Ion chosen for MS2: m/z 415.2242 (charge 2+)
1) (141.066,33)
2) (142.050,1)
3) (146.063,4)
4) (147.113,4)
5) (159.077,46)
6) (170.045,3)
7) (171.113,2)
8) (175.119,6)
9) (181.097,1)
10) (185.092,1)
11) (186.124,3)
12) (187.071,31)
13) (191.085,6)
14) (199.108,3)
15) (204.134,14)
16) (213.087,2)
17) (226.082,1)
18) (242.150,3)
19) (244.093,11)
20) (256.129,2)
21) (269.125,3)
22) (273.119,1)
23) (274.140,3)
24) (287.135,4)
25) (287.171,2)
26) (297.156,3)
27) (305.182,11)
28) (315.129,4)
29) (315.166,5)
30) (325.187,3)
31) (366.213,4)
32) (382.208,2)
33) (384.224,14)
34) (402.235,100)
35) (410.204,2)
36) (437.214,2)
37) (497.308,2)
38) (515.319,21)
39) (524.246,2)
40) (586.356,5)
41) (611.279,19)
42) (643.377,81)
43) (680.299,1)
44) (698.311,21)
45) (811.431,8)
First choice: GEGALPTGK (0.99)
Calculated monoisotopic mass: 828.4341 Da; Bonds covered: 7 of 8; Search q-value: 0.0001; Protein match: Protein LYRIC (Mtdh, Q80WJ7); Precursor neutral mass: 828.434 Da; Order not shown by the fragments: G1-E2
Matched peaks:
1) (141.066,33) (?)
2) (142.050,1) (?)
3) (146.063,4) (?)
4) (147.113,4) (y1)
5) (159.077,46) (a2)
6) (170.045,3) (?)
7) (171.113,2) (int. PT-CO)
8) (175.119,6) (?)
9) (181.097,1) (int. PT-H2O)
10) (185.092,1) (?)
11) (186.124,3) (y2-H2O)
12) (187.071,31) (b2)
13) (191.085,6) (?)
14) (199.108,3) (int. PT)
15) (204.134,14) (y2)
16) (213.087,2) (?)
17) (226.082,1) (b3-H2O)
18) (242.150,3) (int. GAL)
19) (244.093,11) (b3)
20) (256.129,2) (int. PTG)
21) (269.125,3) (?)
22) (273.119,1) (?)
23) (274.140,3) (?)
24) (287.135,4) (a4)
25) (287.171,2) (y3-H2O)
26) (297.156,3) (?)
27) (305.182,11) (y3)
28) (315.129,4) (b4)
29) (315.166,5) (?)
30) (325.187,3) (?)
31) (366.213,4) (?)
32) (382.208,2) (?)
33) (384.224,14) (y4-H2O)
34) (402.235,100) (y4)
35) (410.204,2) (b5-H2O)
36) (437.214,2) (?)
37) (497.308,2) (y5-H2O)
38) (515.319,21) (y5)
39) (524.246,2) (?)
40) (586.356,5) (y6)
41) (611.279,19) (?)
42) (643.377,81) (y7)
43) (680.299,1) (?)
44) (698.311,21) (?)
45) (811.431,8) (?)

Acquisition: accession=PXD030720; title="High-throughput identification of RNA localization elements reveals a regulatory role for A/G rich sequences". Sample source (organism): Mus musculus. Experimental condition: material: RNA pull-down eluate from differentiated neuronal cell lysate; extract: desthiobiotinylated RNA affinity purification. Digestion enzyme: trypsin. Mass spectrometer used: Q Exactive HF. Peaks come from MaxQuant's processed lists, in which most multiply charged fragments are given as 1+.